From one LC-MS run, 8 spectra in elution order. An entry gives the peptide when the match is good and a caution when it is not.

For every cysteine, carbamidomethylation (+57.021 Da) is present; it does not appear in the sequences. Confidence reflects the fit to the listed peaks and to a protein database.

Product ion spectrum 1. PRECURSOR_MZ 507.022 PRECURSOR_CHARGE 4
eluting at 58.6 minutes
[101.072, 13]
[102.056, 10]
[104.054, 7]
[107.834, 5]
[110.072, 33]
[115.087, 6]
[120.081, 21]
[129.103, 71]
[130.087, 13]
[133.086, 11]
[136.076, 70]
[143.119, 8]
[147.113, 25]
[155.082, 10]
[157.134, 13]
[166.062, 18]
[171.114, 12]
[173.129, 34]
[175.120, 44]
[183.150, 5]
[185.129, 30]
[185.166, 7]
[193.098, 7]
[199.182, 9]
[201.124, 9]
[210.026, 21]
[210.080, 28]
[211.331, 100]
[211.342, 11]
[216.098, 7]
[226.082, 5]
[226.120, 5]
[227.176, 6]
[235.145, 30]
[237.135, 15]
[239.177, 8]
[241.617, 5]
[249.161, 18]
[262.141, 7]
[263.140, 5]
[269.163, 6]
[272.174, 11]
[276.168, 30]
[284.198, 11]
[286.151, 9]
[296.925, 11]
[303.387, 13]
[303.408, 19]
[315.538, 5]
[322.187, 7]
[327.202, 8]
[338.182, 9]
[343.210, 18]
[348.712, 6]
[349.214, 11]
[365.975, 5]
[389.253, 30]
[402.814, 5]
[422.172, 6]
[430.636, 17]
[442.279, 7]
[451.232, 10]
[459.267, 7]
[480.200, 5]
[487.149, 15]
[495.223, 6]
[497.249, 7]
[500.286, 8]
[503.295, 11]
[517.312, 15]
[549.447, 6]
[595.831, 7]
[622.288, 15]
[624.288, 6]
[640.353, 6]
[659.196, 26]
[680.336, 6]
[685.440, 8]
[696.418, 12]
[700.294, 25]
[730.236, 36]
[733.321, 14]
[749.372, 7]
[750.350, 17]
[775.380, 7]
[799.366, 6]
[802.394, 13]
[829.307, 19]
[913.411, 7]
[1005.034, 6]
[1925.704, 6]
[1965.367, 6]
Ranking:
1. TVHELDKVKDNNNQLTR with an M+1 precursor 90%
Elemental formula: C84H142N28O30; Share of listed intensity explained: 17%; Species: Drosophila melanogaster
Peak labels: 101.072 imm Q; 102.056 imm E; 110.072 imm H; 173.129 a2; 175.120 y1; 201.124 b2; 276.168 y2; 338.182 b3; 389.253 y3; 500.286 y4-17; 517.312 y4

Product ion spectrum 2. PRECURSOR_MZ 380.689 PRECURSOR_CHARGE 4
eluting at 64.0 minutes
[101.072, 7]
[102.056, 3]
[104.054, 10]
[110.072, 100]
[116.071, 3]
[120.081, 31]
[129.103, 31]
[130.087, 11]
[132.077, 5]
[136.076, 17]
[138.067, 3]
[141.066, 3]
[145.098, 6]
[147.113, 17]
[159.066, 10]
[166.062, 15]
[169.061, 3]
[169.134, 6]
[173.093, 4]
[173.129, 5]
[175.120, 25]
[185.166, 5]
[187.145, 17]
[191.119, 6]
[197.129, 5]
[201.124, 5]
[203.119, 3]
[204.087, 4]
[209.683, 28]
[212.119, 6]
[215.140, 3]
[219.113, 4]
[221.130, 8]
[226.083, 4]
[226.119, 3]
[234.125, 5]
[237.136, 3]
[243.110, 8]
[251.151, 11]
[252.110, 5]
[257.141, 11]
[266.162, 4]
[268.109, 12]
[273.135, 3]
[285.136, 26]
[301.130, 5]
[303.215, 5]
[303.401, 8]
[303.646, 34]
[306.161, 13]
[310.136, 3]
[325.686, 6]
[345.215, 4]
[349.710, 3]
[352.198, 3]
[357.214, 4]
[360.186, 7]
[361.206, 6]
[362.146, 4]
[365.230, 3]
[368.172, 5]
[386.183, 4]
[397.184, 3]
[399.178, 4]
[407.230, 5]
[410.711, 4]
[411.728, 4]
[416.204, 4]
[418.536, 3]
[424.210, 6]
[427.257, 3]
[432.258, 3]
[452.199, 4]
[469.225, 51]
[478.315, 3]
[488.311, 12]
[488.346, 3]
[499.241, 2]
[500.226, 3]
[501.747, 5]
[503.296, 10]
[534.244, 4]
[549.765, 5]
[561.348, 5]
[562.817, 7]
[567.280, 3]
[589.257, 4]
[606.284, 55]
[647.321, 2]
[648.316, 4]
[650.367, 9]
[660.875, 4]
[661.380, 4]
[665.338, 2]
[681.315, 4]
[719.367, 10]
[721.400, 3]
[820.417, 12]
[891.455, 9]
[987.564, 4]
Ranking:
1. TFHNQATIHYMR with an M+1 precursor 99%
Elemental formula: C67H99N21O18S; Share of listed intensity explained: 60%; Species: Drosophila melanogaster
Peak labels: 101.072 imm Q; 104.054 imm M; 110.072 imm H; 120.081 imm F; 136.076 imm Y; 145.098 int(AT-28); 173.093 int(AT); 175.120 y1; 187.145 int(TI-28); 197.129 int(TI-18); 215.140 int(TI); 221.130 a2; 243.110 int(NQ); 251.151 int(IH); 252.110 int(HN); 257.141 int(FH-28); 273.135 int(HY-28); 285.136 int(FH); 301.130 int(HY); 303.646 y4^2+; 306.161 y2; 352.198 int(TIH); 360.186 y5^2+; 368.172 b3-18; 386.183 b3; 399.178 int(FHN); 410.711 y6^2+; 424.210 y10^3+; 452.199 y3-17; 469.225 y3; 500.226 b4; 501.747 y8-17^2+; 567.280 y9^2+; 589.257 y4-17; 606.284 y4; 681.315 b6-18; 719.367 y5; 820.417 y6; 891.455 y7

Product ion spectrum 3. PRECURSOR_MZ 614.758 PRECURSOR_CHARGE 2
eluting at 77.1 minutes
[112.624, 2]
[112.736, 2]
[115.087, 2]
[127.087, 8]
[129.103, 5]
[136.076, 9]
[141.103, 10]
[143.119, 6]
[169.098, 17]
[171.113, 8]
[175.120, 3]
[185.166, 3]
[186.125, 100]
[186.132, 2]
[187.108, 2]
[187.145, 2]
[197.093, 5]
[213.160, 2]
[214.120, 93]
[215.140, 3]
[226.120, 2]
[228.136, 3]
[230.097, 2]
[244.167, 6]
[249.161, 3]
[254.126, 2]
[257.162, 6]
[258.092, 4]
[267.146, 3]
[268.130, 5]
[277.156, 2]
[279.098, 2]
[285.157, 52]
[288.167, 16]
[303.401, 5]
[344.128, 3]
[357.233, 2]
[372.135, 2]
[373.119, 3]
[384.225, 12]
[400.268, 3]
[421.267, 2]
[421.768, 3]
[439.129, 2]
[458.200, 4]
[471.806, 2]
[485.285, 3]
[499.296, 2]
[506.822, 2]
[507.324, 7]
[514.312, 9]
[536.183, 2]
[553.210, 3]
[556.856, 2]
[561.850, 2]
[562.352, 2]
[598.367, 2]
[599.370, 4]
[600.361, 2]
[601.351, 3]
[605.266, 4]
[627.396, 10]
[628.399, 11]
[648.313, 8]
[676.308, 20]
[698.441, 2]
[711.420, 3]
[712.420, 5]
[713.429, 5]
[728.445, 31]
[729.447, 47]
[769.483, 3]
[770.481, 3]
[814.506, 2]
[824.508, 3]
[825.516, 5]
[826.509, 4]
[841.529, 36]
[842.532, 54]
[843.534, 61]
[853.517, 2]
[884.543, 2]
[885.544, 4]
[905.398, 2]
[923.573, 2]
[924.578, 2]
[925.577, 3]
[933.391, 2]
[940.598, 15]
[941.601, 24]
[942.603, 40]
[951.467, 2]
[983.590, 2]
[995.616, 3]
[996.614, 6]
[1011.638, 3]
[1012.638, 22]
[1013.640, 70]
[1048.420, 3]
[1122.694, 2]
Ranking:
1. RGEDFAPCNY 45%
2. none of these 55%
Peak labels: 136.076 imm Y; 186.132 a2; 279.098 y2-17; 439.129 y3-17; 458.200 b4; 536.183 y4-17; 553.210 y4; 605.266 b5; 648.313 a6; 676.308 b6; 905.398 a8; 933.391 b8

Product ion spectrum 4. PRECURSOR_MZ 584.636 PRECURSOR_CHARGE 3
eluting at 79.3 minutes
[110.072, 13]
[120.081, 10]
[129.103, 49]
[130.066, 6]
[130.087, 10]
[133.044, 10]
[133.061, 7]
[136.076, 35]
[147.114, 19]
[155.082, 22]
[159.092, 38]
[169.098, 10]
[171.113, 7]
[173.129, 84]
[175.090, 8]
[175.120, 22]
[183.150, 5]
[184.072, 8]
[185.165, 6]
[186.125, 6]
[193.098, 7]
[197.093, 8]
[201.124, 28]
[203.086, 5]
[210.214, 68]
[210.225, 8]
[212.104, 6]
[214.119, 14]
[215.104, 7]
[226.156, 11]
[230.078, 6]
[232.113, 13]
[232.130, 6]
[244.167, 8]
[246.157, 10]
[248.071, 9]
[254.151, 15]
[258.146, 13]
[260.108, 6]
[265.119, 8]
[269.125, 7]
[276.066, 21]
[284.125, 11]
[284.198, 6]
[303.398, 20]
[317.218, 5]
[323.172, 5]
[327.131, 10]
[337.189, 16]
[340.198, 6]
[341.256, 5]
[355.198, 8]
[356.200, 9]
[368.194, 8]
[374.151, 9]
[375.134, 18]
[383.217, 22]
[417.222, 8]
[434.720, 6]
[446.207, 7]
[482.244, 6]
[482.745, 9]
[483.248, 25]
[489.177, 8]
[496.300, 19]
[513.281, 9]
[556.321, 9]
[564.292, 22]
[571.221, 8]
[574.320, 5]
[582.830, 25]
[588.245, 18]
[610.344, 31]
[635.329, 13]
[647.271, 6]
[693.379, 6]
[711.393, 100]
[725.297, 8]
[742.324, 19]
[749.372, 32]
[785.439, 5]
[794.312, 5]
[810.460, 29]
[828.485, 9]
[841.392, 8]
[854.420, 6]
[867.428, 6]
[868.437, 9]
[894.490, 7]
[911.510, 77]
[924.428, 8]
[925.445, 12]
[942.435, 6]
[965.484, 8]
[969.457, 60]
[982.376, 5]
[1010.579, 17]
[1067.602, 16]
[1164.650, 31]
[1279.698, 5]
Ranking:
1. VNCVN(+0.98)PGVTVTNLHAR 75%
2. VN(+0.98)CVNPGVTVTNLHAR 20%
Peak labels (best match): 110.072 imm H; 133.044 imm C(cam); 175.120 y1; 186.125 a2; 197.093 b2-17; 214.119 b2; 246.157 y2; 254.151 int(PGV); 258.146 int(GVT); 355.198 int(PGVT); 356.200 y6^2+; 374.151 b3; 375.134 int(CVN(+0.98)); 383.217 y3; 489.177 int(NCVN(+0.98)); 496.300 y4; 571.221 b5-17; 574.320 y11-17^2+; 582.830 y11^2+; 588.245 b5; 610.344 y5; 693.379 y6-18; 711.393 y6; 725.297 b7-17; 742.324 b7; 810.460 y7; 841.392 b8; 894.490 y8-17; 911.510 y8; 924.428 b9-18; 942.435 b9; 1010.579 y9; 1067.602 y10; 1164.650 y11

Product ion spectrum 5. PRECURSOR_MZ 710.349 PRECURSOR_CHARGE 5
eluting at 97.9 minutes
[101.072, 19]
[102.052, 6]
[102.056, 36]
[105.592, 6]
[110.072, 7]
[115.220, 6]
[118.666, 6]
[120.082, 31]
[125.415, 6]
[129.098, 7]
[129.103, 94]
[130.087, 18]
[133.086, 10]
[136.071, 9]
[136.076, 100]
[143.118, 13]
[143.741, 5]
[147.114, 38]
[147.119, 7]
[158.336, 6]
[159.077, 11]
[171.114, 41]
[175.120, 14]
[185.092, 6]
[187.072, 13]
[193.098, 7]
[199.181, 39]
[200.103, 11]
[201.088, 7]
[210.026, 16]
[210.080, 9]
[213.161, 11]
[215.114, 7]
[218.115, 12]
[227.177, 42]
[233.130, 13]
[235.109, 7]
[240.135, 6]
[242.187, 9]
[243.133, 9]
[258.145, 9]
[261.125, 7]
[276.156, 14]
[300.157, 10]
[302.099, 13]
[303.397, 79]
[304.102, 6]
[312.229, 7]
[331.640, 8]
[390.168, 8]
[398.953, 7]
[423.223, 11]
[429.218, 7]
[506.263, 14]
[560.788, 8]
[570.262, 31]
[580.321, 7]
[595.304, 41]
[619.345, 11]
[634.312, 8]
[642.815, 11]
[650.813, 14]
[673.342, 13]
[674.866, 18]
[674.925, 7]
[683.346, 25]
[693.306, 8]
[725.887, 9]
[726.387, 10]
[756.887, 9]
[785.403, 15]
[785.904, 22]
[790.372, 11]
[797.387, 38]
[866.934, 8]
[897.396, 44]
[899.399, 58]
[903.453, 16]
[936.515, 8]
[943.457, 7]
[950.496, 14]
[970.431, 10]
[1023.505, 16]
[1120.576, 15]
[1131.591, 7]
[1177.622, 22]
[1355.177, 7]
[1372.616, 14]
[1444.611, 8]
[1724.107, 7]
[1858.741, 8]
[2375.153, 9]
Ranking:
1. LLEDYKNEHGTIVGYQNAKPYEGENLM(+15.99)FEK with an M+2 precursor 90%
Elemental formula: C158H237N39O52S; Share of listed intensity explained: 46%; Species: Drosophila melanogaster
Peak labels: 101.072 imm Q; 102.056 imm E; 110.072 imm H; 120.082 imm F; 129.103 y1-18; 130.087 y1-17; 136.076 imm Y; 147.114 y1; 199.181 a2; 227.177 b2; 258.145 y2-18; 276.156 y2; 390.168 int(PYE); 423.223 y3; 506.263 y4-64; 570.262 y4; 619.345 y5-64; 634.312 b5; 650.813 b11^2+; 683.346 y5; 756.887 b13^2+; 785.403 b14^2+; 785.904 b14^2+ M+1; 797.387 y6; 866.934 b15^2+; 1023.505 b18^2+; 1372.616 y11

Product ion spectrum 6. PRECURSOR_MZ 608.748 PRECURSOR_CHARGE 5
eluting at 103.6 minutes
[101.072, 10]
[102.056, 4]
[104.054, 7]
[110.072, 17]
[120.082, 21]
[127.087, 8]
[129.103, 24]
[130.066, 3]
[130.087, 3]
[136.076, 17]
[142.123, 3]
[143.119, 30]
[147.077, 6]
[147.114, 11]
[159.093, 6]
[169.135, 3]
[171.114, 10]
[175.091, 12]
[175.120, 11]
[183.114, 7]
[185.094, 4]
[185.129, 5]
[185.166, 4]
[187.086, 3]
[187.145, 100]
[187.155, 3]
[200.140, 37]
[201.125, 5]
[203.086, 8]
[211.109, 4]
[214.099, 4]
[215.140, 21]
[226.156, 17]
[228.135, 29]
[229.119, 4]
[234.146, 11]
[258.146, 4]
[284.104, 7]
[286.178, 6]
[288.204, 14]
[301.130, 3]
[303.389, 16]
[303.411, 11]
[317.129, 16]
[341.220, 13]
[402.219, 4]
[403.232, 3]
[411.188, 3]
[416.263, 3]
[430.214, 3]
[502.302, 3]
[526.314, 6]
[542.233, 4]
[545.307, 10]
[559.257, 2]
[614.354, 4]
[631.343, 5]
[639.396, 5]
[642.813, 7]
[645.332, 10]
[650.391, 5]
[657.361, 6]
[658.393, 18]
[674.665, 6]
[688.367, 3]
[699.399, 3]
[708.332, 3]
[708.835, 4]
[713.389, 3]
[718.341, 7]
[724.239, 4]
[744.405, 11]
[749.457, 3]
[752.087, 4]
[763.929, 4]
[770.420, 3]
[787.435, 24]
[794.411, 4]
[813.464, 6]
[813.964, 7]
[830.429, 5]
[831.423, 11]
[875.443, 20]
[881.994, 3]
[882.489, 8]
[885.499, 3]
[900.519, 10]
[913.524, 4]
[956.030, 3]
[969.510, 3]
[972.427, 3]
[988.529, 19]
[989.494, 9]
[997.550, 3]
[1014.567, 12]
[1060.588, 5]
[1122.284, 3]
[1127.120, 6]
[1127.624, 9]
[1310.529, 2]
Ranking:
1. TLAVSSPKPFVFHVELHRPSKFNAISK with an M+3 precursor 90%
Elemental formula: C142H222N38O36; Share of listed intensity explained: 31%; Species: Drosophila melanogaster
Peak labels: 102.056 imm E; 110.072 imm H; 120.082 imm F; 129.103 y1-18; 130.087 y1-17; 147.114 y1; 187.145 a2; 201.125 y4-17^2+; 215.140 b2; 234.146 y2; 258.146 y5-17^2+; 286.178 b3; 763.929 y13^2+; 813.464 y14^2+; 813.964 y14^2+ M+1; 881.994 y15^2+; 882.489 y15^2+ M+1; 1014.567 b18-18^2+; 1127.120 y19^2+; 1127.624 y19^2+ M+1

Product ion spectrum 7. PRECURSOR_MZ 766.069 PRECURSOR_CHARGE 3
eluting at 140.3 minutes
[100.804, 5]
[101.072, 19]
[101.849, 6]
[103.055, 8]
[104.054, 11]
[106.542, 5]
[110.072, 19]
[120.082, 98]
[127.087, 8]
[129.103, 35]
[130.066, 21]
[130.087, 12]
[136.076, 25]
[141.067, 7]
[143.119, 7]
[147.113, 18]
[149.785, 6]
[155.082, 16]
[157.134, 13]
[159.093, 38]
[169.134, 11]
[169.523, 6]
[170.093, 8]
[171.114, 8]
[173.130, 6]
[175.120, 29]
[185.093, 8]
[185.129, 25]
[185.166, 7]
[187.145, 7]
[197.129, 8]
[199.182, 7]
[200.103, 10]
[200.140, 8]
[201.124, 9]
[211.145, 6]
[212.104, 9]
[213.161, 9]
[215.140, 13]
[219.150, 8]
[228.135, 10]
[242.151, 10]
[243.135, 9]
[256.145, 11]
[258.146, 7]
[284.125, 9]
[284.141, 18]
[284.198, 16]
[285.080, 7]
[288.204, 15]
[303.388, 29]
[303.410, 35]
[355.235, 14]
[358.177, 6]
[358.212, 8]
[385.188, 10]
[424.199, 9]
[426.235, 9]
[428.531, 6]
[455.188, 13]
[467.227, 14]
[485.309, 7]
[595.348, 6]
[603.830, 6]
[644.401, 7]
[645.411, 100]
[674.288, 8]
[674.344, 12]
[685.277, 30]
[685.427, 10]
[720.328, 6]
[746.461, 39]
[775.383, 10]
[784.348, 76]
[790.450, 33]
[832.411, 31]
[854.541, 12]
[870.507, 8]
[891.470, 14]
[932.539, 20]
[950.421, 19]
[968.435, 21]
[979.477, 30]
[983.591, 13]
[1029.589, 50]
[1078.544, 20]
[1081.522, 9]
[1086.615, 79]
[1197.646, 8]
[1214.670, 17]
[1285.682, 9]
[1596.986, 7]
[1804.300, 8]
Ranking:
1. MWHTEVPSIQGPWTPFLLR with an M+1 precursor 99%
Elemental formula: C109H159N27O26S; Share of listed intensity explained: 55%; Species: Drosophila melanogaster
Peak labels: 101.072 imm Q; 104.054 imm M; 110.072 imm H; 120.082 imm F; 127.087 int(GP-28); 155.082 int(GP); 159.093 imm W; 169.134 int(VP-28); 173.130 int(SI-28); 175.120 y1; 185.093 int(PS); 197.129 int(VP); 201.124 int(SI); 242.151 int(IQ); 256.145 int(PW-28); 284.141 int(PW); 288.204 y2; 358.212 int(PFL); 385.188 int(PWT); 426.235 int(PSIQ); 455.188 b3; 467.227 int(HTEV); 645.411 y5; 685.277 b5; 746.461 y6; 784.348 b6; 932.539 y7; 950.421 b8-18; 968.435 b8; 1029.589 y8; 1081.522 b9; 1086.615 y9; 1197.646 y10-17; 1214.670 y10

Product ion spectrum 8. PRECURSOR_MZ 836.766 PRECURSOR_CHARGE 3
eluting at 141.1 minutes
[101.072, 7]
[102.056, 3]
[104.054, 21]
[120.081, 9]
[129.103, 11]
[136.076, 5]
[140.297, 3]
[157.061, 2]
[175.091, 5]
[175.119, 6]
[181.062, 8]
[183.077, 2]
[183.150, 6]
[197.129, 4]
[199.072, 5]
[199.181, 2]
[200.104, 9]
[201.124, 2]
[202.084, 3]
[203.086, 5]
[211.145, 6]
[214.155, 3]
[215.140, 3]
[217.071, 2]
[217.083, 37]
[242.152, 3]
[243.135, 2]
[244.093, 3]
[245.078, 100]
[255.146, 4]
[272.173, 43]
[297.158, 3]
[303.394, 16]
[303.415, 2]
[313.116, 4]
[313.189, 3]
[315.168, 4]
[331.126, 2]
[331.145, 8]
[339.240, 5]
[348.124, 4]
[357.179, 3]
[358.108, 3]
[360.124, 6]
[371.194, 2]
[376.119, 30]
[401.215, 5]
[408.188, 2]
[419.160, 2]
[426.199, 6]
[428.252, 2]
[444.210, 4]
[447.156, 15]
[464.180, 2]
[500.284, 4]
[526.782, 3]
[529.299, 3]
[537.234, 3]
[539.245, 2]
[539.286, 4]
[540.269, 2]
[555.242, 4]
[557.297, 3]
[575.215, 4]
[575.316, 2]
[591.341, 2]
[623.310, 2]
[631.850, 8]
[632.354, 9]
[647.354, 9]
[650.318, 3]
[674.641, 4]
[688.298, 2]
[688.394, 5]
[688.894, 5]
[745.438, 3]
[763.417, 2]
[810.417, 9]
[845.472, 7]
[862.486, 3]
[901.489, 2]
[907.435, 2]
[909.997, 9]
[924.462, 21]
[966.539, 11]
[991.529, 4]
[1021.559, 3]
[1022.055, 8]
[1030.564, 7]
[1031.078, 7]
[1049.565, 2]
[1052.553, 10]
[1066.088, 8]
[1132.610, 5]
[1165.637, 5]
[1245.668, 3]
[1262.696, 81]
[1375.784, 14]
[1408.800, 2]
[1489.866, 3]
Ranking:
1. DEMAQLENSLLPLKNYFVEPR with an M+2 precursor 99%
Elemental formula: C112H176N28O35S; Share of listed intensity explained: 82%; Species: Drosophila melanogaster
Peak labels: 101.072 imm Q; 102.056 imm E; 104.054 imm M; 120.081 imm F; 136.076 imm Y; 175.091 int(MA-28); 175.119 y1; 183.150 int(LP-28); 200.104 int(AQ); 201.124 int(SL); 202.084 int(NS); 203.086 int(MA); 211.145 int(LP); 214.155 int(QL-28); 215.140 int(LE-28); 217.083 a2; 242.152 int(QL); 243.135 int(LE); 244.093 int(EN); 245.078 b2; 255.146 y2-17; 272.173 y2; 297.158 int(NSL-18); 313.116 int(ENS-18); 313.189 int(AQL); 315.168 int(NSL); 331.126 int(ENS); 331.145 int(MAQ); 339.240 int(PLK); 348.124 a3; 357.179 int(LEN); 358.108 b3-18; 371.194 int(QLE); 376.119 b3; 401.215 y3; 419.160 a4; 428.252 int(NSLL); 444.210 int(LENS); 447.156 b4; 500.284 y4; 526.782 y8^2+; 575.215 b5; 631.850 y10^2+; 632.354 y10^2+ M+1; 647.354 y5; 688.298 b6; 688.394 y11^2+; 688.894 y11^2+ M+1; 763.417 int(PLKNYF); 810.417 y6; 845.472 y14^2+; 901.489 y15-17^2+; 907.435 y7-17; 909.997 y15^2+; 924.462 y7; 966.539 y16^2+; 1021.559 y17-18^2+; 1022.055 y17-17^2+; 1030.564 y17^2+; 1052.553 y8; 1066.088 y18^2+; 1165.637 y9; 1245.668 y10-17; 1262.696 y10; 1375.784 y11

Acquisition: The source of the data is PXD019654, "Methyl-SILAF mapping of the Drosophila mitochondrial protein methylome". Derived from Drosophila melanogaster. Proteins were digested with trypsin. Ions fragmented via HCD.